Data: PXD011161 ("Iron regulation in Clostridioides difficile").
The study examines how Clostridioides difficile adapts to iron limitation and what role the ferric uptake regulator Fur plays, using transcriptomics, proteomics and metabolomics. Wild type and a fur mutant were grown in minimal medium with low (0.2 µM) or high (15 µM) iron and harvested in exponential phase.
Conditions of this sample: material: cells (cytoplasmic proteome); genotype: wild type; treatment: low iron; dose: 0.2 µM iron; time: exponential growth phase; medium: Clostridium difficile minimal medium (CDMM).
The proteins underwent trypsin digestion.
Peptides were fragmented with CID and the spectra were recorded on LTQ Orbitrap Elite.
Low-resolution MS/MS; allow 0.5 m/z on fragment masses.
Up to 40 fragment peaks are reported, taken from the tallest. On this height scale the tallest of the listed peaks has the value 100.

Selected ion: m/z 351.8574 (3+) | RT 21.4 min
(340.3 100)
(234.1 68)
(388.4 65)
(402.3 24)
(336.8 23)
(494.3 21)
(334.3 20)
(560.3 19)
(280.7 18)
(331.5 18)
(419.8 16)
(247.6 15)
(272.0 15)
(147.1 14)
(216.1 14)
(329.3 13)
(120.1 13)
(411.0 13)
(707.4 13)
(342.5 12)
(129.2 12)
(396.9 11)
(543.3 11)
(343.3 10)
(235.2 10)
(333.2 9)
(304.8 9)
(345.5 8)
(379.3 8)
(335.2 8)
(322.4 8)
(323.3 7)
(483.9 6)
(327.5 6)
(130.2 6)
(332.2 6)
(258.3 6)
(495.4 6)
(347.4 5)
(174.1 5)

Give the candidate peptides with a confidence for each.
SKTENFISK - 99%

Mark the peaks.
120.1 = imm F | 129.2 = y1-H2O | 147.1 = y1 | 174.1 = y3^2 | 216.1 = b2 | 234.1 = y2 | 247.6 = y4^2 | 280.7 = b5^2 | 304.8 = y5^2 | 329.3 = y3-H2O | 347.4 = y3 | 411.0 = b7^2 or y7-H2O^2 | 419.8 = y7^2 | 483.9 = y8^2 | 494.3 = y4 | 495.4 = y4 iso1 | 543.3 = b5-NH3 | 560.3 = b5 | 707.4 = b6

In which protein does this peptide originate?
K/Mg/Cd/Cu/Zn/Na/Ca/Na/H-transporting P-type ATPase (cadA, A0AB74R2C8), residues 403 to 411; the same sequence is also encoded elsewhere (other genes: 1).

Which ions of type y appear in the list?
y1, y2, y3, y4, y5, y7 and y8.